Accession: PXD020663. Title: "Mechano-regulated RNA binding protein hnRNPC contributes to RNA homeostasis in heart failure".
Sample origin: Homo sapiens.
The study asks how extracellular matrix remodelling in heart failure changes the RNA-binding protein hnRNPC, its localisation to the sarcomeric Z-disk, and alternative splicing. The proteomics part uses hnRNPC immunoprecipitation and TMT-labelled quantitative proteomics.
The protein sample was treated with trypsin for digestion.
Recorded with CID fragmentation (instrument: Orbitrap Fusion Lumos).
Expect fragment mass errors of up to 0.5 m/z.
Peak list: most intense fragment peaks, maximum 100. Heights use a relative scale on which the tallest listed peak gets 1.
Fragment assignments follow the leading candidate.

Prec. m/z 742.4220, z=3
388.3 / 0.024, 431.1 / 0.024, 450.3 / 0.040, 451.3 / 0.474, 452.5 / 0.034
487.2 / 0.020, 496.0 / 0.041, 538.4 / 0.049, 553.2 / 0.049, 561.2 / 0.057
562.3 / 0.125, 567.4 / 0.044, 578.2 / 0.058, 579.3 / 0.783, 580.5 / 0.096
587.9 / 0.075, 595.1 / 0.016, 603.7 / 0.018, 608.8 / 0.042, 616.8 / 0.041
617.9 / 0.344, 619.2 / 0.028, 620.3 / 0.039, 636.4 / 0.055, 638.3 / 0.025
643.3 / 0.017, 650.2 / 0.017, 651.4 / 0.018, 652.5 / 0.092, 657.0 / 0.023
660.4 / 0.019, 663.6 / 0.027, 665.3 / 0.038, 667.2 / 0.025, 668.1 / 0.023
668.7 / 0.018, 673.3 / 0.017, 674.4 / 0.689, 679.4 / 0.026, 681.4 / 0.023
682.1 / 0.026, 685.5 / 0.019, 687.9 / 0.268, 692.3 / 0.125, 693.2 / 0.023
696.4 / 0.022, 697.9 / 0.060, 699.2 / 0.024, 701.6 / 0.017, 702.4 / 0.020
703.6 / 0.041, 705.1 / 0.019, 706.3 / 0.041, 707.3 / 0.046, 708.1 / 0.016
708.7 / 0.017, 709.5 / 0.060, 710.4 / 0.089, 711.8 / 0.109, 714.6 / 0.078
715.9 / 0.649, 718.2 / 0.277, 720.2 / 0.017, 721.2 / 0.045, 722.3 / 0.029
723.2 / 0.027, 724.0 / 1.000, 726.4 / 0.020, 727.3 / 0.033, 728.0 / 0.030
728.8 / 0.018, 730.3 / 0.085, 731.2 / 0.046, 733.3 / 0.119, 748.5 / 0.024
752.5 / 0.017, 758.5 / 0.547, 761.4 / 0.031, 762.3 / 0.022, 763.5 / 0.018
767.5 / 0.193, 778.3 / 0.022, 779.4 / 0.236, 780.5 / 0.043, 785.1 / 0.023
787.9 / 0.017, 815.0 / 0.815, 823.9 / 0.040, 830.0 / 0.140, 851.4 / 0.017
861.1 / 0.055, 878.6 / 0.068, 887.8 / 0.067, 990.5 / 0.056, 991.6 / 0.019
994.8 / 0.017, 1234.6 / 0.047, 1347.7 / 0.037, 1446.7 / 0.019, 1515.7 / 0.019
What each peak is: 451.3 y1 +K[TMTpro] | 579.3 y2 +Q | 692.3 y3 +L | 779.4 y4 +S | 878.6 y5 +V | 620.3 b2 +[TMTpro]-SK[Succinyl] | 748.5 b3 +Q | 990.5 b5 +LE | 553.2 b6^2+ +D | 1234.6 b7 +E | 617.9 b7^2+ | 1347.7 b8 +L | 1446.7 b9 +V | 724.0 b9^2+ | 767.5 b10^2+ +S | 823.9 b11^2+ +L | 562.3 y2-NH3 | 761.4 y4-H2O | 758.5 b10-H2O^2+ | 815.0 b11-H2O^2+ | 674.4 b8^2+ or y3-H2O | 730.3 b3-H2O or y10-H2O^2+ | 452.5 y1 isotope | 580.5 y2 isotope | 693.2 y3 isotope | 780.5 y4 isotope
ID: [TMTpro]-SK[Succinyl]QLEDELVSLQK[TMTpro]
Certainty: 85%
Formula: C85[13C]14H167N19[15N]4O33
Theoretical neutral mass: 2224.2448 Da
Matched intensity: 61%
Backbone bonds with an ion: 10 of 12
Neutral mass: 2224.244 Da
Residues whose order the peaks leave open: S1-K2, L4-E5